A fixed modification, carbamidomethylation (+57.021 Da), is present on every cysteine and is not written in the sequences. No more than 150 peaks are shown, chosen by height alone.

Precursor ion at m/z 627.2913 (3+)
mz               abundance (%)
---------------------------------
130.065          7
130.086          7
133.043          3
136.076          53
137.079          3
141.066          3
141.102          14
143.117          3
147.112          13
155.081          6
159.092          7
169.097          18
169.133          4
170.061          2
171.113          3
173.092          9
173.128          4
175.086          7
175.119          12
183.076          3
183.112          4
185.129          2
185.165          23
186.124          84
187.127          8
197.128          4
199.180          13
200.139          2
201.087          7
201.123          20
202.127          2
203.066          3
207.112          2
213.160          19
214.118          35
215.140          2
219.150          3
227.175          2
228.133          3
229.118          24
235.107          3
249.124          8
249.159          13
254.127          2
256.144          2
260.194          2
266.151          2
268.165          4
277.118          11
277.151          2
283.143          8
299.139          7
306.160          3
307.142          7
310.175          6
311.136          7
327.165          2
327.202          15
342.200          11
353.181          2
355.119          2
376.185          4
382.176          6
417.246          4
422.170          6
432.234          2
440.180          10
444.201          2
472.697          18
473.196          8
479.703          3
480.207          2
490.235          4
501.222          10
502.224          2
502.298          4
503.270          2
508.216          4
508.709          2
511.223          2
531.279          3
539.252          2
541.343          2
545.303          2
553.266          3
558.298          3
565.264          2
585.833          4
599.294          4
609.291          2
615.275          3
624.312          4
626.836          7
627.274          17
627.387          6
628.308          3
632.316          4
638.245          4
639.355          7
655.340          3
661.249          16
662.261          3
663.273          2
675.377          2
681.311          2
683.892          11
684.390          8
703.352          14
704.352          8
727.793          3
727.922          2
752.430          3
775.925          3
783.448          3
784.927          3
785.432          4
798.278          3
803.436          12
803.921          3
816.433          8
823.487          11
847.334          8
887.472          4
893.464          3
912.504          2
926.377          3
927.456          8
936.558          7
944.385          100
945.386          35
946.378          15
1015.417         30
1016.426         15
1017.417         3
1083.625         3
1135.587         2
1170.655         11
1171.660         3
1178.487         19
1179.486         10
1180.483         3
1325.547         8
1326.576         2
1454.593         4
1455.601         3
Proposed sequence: NVLVEFYAPWCGHCK (secure)
Formula: C86H122N22O22S2
Theoretical neutral mass: 1878.8545 Da
Precursor error: -1.3 ppm
Intensity explained: 64%
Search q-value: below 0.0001
Species: Nasonia vitripennis
Measured neutral mass: 1878.852 Da
What each peak is:
- y1-NH3, 130.086
- C(cam) immonium, 133.043
- Y immonium, 136.076
- Y immonium iso1, 137.079
- internal-AP-CO, 141.102
- y1, 147.112
- W immonium, 159.092
- internal-AP, 169.097
- internal-VL-CO, 185.165
- a2, 186.124
- a2 iso1, 187.127
- internal-VE-CO, 201.123
- internal-VE-CO iso1, 202.127
- internal-YA-CO, 207.112
- internal-VL, 213.160
- b2, 214.118
- internal-VE, 229.118
- internal-YA, 235.107
- internal-EF-CO, 249.124
- internal-EF, 277.118
- internal-FY-CO, 283.143
- y2, 307.142
- b3-NH3, 310.175
- internal-FY, 311.136
- b3, 327.202
- internal-LVE, 342.200
- internal-CGH, 355.119
- internal-VEF, 376.185
- internal-FYA, 382.176
- internal-EFY-H2O, 422.170
- internal-EFY, 440.180
- y3, 444.201
- y7(2+), 472.697
- y7(2+) iso1, 473.196
- y4, 501.222
- y4 iso1, 502.224
- y8(2+), 508.216
- internal-VEFY, 539.252
- internal-PWCGH, 638.245
- y5, 661.249
- y10(2+), 663.273
- y11(2+), 727.793
- internal-PWCGHC, 798.278
- y6, 847.334
- y7, 944.385
- y7 iso1, 945.386
- y8, 1015.417
- y8 iso1, 1016.426
- y9, 1178.487
- y9 iso1, 1179.486
- y9 iso2, 1180.483
- y10, 1325.547
- y11, 1454.593
- y11 iso1, 1455.601
Likely also present: EAIDSPVSFLALHNQIK (3+, m/z 628.00): b2 201.087, y2 260.194, y4 502.298, y5 639.355, y8 936.558, y9 1083.625, y10 1170.655

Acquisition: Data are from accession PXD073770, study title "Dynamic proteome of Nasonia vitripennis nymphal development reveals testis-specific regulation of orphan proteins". Taxon: Nasonia vitripennis. Digestion of the proteins employed trypsin. MS instrument: Q Exactive HF.